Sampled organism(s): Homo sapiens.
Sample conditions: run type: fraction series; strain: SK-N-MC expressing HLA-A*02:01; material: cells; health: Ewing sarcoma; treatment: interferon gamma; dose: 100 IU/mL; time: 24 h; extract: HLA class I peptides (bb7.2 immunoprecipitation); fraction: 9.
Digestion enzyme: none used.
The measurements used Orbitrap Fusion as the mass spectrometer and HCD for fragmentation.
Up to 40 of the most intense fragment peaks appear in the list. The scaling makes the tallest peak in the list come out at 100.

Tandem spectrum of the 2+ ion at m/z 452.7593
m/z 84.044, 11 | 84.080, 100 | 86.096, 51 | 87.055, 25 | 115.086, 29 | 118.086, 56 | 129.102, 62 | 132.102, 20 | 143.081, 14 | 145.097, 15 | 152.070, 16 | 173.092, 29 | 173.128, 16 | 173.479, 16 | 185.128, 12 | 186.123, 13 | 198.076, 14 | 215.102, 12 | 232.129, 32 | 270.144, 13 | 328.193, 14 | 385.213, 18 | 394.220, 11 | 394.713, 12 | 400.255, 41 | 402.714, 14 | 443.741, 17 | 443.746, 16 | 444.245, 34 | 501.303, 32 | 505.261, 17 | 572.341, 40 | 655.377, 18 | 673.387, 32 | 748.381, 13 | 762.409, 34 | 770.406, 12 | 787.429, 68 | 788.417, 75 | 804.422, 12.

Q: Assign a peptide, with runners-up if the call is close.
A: KTAVTATNV
Estimated probability: 99%

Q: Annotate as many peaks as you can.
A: y1 = 118.086, y2 = 232.129, y5 = 505.261, b4 = 400.255, b5 = 501.303, b6 = 572.341, b7 = 673.387, b8 = 787.429, b8^2 = 394.220, y2-NH3 = 215.102, b7-H2O = 655.377, b7-H2O^2 = 328.193, b8-NH3 = 770.406, b8-H2O^2 = 385.213, precursor-NH3^2 = 444.245, internal-TA-CO = 145.097, internal-TA = 173.092, immonium K-NH3 = 84.080, immonium N = 87.055